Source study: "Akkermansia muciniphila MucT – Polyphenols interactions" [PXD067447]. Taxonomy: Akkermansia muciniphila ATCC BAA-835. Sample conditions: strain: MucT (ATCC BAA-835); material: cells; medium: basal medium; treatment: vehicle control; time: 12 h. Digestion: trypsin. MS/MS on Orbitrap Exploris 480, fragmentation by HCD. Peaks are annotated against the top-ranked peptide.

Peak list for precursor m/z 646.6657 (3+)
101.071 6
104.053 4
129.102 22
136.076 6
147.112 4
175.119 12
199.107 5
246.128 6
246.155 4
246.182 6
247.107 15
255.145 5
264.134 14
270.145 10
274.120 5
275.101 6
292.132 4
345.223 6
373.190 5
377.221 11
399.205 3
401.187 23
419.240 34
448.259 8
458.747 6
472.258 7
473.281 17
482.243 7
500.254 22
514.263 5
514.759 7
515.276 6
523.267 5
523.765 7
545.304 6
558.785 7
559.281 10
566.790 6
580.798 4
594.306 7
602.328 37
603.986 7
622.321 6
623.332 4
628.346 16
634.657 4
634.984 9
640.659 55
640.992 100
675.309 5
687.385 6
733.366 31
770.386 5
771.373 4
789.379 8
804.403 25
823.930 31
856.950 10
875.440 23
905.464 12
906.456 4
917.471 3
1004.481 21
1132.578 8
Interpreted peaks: y1 = 175.119, y2 = 246.155, y3 = 345.223, y4 = 473.281, y5 = 602.328, y6 = 733.366, y7 = 804.403, y8 = 875.440, y9 = 1004.481, y10 = 1132.578, y10(2+) = 566.790, y11(2+) = 623.332, y12(2+) = 687.385, y15(2+) = 823.930, y16(2+) = 905.464, b2 = 292.132, b2-18 = 274.120, b2-17 = 275.101, b6-18 = 675.309, b7-17 = 789.379, b8-17 = 917.471, b8-18(2+) = 458.747, b9-18(2+) = 523.267, b9-17(2+) = 523.765, b10-18(2+) = 558.785, b10-17(2+) = 559.281, b11-18(2+) = 594.306, a1 = 101.071, a2 = 264.134, precursor-18(3+) = 640.659, precursor-17(3+) = 640.992, Imm-M = 104.053, Imm-Y = 136.076
Assignment: QYGSEKLKEAAMEQVAR
ID confidence: secure, 99%
Chemical formula: C82H136N24O28S | Calculated monoisotopic mass: 1936.9677 Da | Precursor error: +3.9 ppm | Protein match: Uncharacterized protein (Amuc_1985, B2UNT0) | Location: 94-110 | Protein's organism: Akkermansia muciniphila | Stretches of unproven order: G3-E5